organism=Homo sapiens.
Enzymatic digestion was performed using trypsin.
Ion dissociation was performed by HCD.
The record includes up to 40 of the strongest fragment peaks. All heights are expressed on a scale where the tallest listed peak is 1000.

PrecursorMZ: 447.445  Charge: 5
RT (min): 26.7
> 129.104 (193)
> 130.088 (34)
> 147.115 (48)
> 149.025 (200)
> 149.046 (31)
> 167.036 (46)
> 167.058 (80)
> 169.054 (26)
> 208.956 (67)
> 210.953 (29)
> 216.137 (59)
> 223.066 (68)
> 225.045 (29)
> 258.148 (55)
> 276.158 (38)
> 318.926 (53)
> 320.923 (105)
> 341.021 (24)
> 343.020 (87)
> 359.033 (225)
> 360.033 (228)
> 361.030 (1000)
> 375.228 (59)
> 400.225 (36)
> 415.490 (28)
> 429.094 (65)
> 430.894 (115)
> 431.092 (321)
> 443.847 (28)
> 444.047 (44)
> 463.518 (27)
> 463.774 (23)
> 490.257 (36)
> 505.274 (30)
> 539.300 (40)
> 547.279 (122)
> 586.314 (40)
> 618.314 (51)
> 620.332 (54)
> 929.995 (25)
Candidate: SKSKETTATKNRVPSAGDVEK (confidence 0.90)
Modifications: none | Molecular formula: C92H161N29O35 | Monoisotopic mass: 2232.1710 Da | Cleavages seen: 8 of 20 | Protein match: Mitochondrial import receptor subunit TOM34 (TOMM34, Q15785) | Taxon: Homo sapiens | Precursor neutral mass: 2232.189 Da | Residues whose order the peaks leave open: S1-K2, S3-K10, N11-S15
Fragment ions:
m/z 129.104: y1-H2O
m/z 130.088: y1-NH3
m/z 147.115: y1
m/z 216.137: b2
m/z 258.148: y2-H2O
m/z 276.158: y2
m/z 375.228: y3
m/z 443.847: precursor-H2O⁵⁺
m/z 444.047: precursor-H2O⁵⁺ M+1
m/z 490.257: y4
m/z 539.300: b15³⁺
m/z 547.279: y5
m/z 586.314: y11²⁺
m/z 618.314: y6
m/z 620.332: b18³⁺
m/z 929.995: b18²⁺